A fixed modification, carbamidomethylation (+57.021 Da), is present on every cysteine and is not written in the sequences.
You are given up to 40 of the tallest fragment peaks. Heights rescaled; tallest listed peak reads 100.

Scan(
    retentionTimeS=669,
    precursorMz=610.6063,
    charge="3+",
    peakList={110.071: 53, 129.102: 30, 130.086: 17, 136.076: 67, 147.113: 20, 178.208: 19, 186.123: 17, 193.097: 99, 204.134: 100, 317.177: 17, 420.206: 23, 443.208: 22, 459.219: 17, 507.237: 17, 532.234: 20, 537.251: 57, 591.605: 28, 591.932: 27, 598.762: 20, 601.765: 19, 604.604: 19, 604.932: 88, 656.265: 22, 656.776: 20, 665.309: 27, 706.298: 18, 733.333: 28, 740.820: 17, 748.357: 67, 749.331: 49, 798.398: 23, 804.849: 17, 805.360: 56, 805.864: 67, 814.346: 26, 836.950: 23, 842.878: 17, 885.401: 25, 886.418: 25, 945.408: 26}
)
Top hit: GYGSHSEVQHNDVSEGK, high, 99%
Formula: C75H112N24O30
Explained intensity: 83%
Cleavages seen: 12 of 16
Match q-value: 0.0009
Observed mass: 1828.797 Da
Termini: one end was not made by the enzyme
Stretches of unproven order: G3-S4, H5-V8
Matched peaks:
147.113: y1 +K
204.134: y2 +G
420.206: y4 +SE
748.357: y7 +NDV
885.401: y8 +H
443.208: y8^2
507.237: y9^2 +Q
733.333: y13^2
805.360: y15^2 +GS
537.251: y15^3
591.605: y16^3 +Y
945.408: b9
598.762: b11^2 +HN
656.265: b12^2 +D
749.331: b14^2 +VS
129.102: y1-H2O
130.086: y1-NH3
186.123: y2-H2O
740.820: b14-NH3^2
804.849: b15-H2O^2
193.097: a2
604.604: precursor-H2O^3
604.932: precursor-NH3^3
110.071: immonium H
136.076: immonium Y
591.932: y16^3 13C
656.776: b12^2 13C
805.864: y15^2 13C
886.418: y8 13C

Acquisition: Recorded for this sample: run type: standard; material: synthetic tryptic peptide pool. Spectra were recorded on Orbitrap Fusion ETD using HCD fragmentation. The sample consists of synthetic peptides.